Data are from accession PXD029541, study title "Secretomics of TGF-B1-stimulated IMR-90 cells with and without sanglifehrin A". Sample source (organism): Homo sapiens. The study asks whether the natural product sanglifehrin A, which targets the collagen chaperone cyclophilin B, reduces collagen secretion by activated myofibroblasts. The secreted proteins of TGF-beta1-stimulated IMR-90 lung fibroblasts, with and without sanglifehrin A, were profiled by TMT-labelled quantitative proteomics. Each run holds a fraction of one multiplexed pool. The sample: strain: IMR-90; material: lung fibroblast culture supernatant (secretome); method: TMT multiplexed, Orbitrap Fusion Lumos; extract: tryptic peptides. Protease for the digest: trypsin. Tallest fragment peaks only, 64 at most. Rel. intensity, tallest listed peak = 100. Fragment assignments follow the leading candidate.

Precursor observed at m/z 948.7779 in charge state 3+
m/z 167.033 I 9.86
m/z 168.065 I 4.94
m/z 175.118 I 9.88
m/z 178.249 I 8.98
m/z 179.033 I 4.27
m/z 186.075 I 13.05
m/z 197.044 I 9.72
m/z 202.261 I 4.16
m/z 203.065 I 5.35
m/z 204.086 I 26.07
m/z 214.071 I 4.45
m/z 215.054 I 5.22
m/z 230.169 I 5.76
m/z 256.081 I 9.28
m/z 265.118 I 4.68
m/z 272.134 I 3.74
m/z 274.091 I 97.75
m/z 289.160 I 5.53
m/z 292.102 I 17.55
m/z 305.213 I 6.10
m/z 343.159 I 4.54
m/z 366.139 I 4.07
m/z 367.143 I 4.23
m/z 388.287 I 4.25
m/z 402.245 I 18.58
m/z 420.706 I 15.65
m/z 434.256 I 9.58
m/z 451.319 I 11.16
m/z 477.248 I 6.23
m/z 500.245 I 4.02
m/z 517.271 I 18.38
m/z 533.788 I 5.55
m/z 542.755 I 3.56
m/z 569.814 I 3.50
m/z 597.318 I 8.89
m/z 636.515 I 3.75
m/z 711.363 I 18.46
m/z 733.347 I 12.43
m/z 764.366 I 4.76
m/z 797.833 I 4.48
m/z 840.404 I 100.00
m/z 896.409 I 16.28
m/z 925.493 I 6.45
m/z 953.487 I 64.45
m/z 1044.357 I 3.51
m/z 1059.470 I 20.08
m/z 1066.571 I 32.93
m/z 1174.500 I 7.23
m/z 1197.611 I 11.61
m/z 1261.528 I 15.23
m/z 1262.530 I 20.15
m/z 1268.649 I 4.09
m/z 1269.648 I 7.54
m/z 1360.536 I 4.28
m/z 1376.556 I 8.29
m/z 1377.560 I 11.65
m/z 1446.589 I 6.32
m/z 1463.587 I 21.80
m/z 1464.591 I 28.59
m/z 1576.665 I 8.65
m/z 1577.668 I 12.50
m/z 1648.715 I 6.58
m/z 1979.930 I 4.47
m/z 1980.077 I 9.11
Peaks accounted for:
175.118 → y1+
203.065 → internal-SD
265.118 → internal-YT
272.134 → y2-NH3+
289.160 → y2+
305.213 → tag ion
343.159 → internal-DIN
402.245 → y3+
434.256 → b1+
500.245 → y4-NH3+
517.271 → y4+
597.318 → b2+
711.363 → b3+
733.347 → y6+
840.404 → b4+
896.409 → y7+
925.493 → a5+
953.487 → b5+
1059.470 → y8+
1066.571 → b6+
1174.500 → y9+
1197.611 → b7+
1261.528 → y10+
1262.530 → y10+ isotope
1268.649 → b8+
1376.556 → y11+
1377.560 → y11+ isotope
1463.587 → y12+
1464.591 → y12+ isotope
1576.665 → y13+
1577.668 → y13+ isotope
Leading candidate: (+304.21)-EYNELLMAISDSDYYTDDINR
Certainty: confident
Formula: C117[13C]7H187N27[15N]2O45S
Monoisotopic mass: 2843.3132 Da
Precursor mass error: -0.5 ppm
Intensity explained: 61%
From protein: Exostosin-2 (EXT2, Q93063)
Protein's organism: Homo sapiens
Observed mass: 2843.312 Da